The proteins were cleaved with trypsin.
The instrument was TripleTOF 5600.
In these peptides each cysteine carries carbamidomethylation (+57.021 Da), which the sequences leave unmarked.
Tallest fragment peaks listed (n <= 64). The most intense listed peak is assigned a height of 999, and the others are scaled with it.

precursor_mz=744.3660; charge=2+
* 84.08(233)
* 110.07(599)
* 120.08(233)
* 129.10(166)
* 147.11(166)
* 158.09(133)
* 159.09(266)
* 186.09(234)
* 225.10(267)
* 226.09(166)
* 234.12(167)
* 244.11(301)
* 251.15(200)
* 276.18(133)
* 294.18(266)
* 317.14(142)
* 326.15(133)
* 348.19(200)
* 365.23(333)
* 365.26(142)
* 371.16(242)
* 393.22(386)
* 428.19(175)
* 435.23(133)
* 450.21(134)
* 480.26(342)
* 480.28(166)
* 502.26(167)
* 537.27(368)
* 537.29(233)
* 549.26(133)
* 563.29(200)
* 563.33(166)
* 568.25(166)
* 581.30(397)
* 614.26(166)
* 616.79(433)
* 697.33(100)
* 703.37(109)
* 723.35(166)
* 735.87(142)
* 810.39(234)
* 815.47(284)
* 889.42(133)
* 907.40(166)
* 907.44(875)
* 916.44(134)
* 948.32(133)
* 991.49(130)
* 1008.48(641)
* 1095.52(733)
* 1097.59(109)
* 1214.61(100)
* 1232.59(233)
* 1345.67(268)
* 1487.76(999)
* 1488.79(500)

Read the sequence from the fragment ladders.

The 2+ precursor at m/z 744.3660 corresponds to a neutral mass of 1486.717 Da.

y series | from C-terminus | start H2O + H+ (19.018):
y1 147.11: +128.09 = K
y2 294.18: +147.07 = F
y4 537.29: +243.11 = a gap that could be D + K, or G + W
y? 723.35: +186.06 = a gap that could be W, or A + D, or E + G
y? 810.39: +87.04 = S
y? 907.44: +97.05 = P
y? 1095.52: +188.08 = a gap that could be G + M, or S + T
y? 1232.59: +137.07 = H
y? 1345.67: +113.08 = L/I
Final y -> MH+: 142.05 = a gap consistent with A + A

We read the b series from the N-terminus, starting from a proton (1.007):
b? 393.22: +392.21 = an unread stretch
b? 480.26: +87.04 = S
b? 581.30: +101.04 = T
b? 1008.48: +427.18 = an unread stretch
From the last b ion to the whole peptide (MH+ - H2O): 461.23 = an unread stretch

Across the two ladders, b 1008.48 to the complement of y 537.29: 57.04 = G
Across the two ladders, b 1008.48 to the complement of y 294.18: 186.07 = W

So far the sequence reads {142.05}LHSTPS{186.06}GWFK, with masses in place of the unread parts. Each L may be isoleucine.

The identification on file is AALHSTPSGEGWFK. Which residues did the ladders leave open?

Gap 142.05 -> AA (142.074)
Gap 186.06 -> GE (186.064)
Whole peptide: calculated 1486.720 Da, measured 1486.717.

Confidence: 99%
Peak identities:
mz,ion
84.08,Imm-K-NH3
110.07,Imm-H
120.08,Imm-F
147.11,y1
159.09,Imm-W
225.10,internal-HS
244.11,internal-GW
251.15,internal-LH
294.18,y2
326.15,internal-HST
371.16,internal-PSGE
393.22,b4
480.26,b5
537.29,y4
563.29,b6-H2O
581.30,b6
614.26,internal-PSGEGW
616.79,y11++
723.35,y6
735.87,prec-NH3++
810.39,y7
889.42,y8-H2O
907.44,y8
1008.48,b11
1095.52,y10
1232.59,y11
1345.67,y12